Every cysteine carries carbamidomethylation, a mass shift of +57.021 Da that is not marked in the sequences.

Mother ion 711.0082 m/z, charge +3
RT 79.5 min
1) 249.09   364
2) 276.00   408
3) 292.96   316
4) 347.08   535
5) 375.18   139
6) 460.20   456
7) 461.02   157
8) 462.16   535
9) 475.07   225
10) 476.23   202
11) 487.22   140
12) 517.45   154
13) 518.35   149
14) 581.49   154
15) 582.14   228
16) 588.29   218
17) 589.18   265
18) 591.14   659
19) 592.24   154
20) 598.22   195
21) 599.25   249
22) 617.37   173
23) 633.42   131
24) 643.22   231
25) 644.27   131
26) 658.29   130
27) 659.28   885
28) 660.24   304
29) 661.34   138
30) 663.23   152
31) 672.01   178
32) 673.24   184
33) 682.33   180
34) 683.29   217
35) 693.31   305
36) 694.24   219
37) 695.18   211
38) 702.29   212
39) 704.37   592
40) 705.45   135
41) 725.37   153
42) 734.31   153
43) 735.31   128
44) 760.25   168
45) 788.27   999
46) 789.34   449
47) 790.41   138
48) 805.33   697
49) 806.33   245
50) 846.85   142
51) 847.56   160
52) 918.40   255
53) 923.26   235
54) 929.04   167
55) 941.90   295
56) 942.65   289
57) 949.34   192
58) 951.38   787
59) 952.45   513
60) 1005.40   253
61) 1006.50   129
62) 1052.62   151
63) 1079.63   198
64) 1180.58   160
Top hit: M(ox)TPEHLPTEQYEAQLAEK
Est. probability: 99%
Other possibilities: none
Modifications: oxidation on M1
Molecular formula: C92H143N23O33S
Theoretical neutral mass: 2129.9939 Da
Mass error: +4.1 ppm
Explained intensity: 49%
Peak identities:
1) 249.09   364 b2
2) 276.00   408 y2
3) 292.96   316 unassigned
4) 347.08   535 y3
5) 375.18   139 unassigned
6) 460.20   456 y4
7) 461.02   157 y4 13C
8) 462.16   535 b8^2
9) 475.07   225 b4
10) 476.23   202 unassigned
11) 487.22   140 unassigned
12) 517.45   154 unassigned
13) 518.35   149 unassigned
14) 581.49   154 unassigned
15) 582.14   228 unassigned
16) 588.29   218 y5
17) 589.18   265 unassigned
18) 591.14   659 b10^2
19) 592.24   154 unassigned
20) 598.22   195 unassigned
21) 599.25   249 unassigned
22) 617.37   173 unassigned
23) 633.42   131 unassigned
24) 643.22   231 unassigned
25) 644.27   131 unassigned
26) 658.29   130 unassigned
27) 659.28   885 y6
28) 660.24   304 y6 13C
29) 661.34   138 unassigned
30) 663.23   152 b11-18^2
31) 672.01   178 unassigned
32) 673.24   184 unassigned
33) 682.33   180 unassigned
34) 683.29   217 unassigned
35) 693.31   305 unassigned
36) 694.24   219 unassigned
37) 695.18   211 unassigned
38) 702.29   212 unassigned
39) 704.37   592 unassigned
40) 705.45   135 unassigned
41) 725.37   153 b6
42) 734.31   153 unassigned
43) 735.31   128 unassigned
44) 760.25   168 y13^2
45) 788.27   999 y7
46) 789.34   449 y7 13C
47) 790.41   138 unassigned
48) 805.33   697 unassigned
49) 806.33   245 unassigned
50) 846.85   142 unassigned
51) 847.56   160 unassigned
52) 918.40   255 unassigned
53) 923.26   235 b8
54) 929.04   167 unassigned
55) 941.90   295 y16^2
56) 942.65   289 unassigned
57) 949.34   192 unassigned
58) 951.38   787 y8
59) 952.45   513 y8 13C
60) 1005.40   253 unassigned
61) 1006.50   129 unassigned
62) 1052.62   151 unassigned
63) 1079.63   198 unassigned
64) 1180.58   160 b10

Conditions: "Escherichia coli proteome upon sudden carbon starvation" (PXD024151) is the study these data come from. The sample material stems from Escherichia coli. Sample conditions: material: cells. Proteolysis: trypsin. Acquired on LTQ Orbitrap Elite with CID. Fragment m/z values are accurate only to about 0.5.